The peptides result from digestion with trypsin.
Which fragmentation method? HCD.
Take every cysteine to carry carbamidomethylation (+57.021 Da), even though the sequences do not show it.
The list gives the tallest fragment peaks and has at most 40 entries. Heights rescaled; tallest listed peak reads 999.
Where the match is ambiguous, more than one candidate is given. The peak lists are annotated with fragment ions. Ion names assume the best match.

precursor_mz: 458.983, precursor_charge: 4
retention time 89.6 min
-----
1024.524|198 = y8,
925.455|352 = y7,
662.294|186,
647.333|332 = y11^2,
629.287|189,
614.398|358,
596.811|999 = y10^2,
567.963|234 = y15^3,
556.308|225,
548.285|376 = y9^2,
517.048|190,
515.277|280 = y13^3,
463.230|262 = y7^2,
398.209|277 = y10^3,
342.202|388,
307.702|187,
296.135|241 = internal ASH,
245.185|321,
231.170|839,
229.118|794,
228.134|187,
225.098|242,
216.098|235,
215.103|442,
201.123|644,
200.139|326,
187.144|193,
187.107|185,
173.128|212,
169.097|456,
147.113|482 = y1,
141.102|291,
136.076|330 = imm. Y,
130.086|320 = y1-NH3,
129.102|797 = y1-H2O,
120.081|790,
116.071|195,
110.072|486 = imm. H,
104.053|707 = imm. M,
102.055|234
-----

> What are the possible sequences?
MASHLTPAVYARLCDK
Reliability: 0.99
Also possible: none in contention

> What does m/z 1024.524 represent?
The ion y8 accounts for m/z 1024.524: the last 8 residues (VYARLCDK), charge 1+.

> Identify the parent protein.
Creatine kinase U-type, mitochondrial (CKMT1A, P12532), residues 63 to 78.